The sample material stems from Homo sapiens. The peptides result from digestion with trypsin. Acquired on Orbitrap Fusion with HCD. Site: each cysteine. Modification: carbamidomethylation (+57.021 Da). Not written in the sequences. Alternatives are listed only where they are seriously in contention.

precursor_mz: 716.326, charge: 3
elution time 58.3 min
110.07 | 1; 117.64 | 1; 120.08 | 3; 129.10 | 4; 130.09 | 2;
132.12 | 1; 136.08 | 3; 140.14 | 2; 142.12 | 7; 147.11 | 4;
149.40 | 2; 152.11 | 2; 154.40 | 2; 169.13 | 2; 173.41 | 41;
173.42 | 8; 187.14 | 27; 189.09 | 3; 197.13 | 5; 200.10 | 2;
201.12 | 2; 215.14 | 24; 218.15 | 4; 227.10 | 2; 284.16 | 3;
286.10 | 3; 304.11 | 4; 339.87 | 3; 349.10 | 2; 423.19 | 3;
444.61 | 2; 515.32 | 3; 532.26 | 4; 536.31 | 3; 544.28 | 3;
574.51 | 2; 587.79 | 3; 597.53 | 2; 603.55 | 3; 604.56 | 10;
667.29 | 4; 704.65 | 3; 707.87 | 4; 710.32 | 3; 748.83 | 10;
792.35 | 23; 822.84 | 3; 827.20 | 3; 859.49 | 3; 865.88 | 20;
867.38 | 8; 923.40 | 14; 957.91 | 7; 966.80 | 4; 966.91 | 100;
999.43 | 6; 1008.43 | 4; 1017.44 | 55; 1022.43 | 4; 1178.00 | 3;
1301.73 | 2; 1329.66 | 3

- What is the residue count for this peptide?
  It contains 19 residues.

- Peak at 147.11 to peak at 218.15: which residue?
  Measured gap 71.04 versus residue mass 71.04: a match to alanine (A).

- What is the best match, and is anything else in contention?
  ITSDFSSEEDRSSSCLQAK, near certain

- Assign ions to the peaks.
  [(120.08, "F immonium"), (129.10, "y1-18"), (130.09, "y1-17"), (147.11, "y1"), (187.14, "a2"), (189.09, "internal TS"), (197.13, "b2-18"), (200.10, "internal QA"), (201.12, "y2-17"), (215.14, "b2"), (218.15, "y2"), (284.16, "b3-18"), (286.10, "internal TSD-18"), (304.11, "internal TSD"), (710.32, "precursor-18^3"), (748.83, "y13^2"), (792.35, "y14^2"), (865.88, "y15^2"), (867.38, "b8"), (923.40, "y16^2"), (957.91, "y17-18^2"), (966.91, "y17^2"), (1008.43, "y18-18^2"), (1017.44, "y18^2")]

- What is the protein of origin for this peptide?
  Nesprin-2 (SYNE2, Q8WXH0), residues 1137 to 1155.

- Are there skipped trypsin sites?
  1 (after R11).

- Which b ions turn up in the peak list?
  b2 and b8.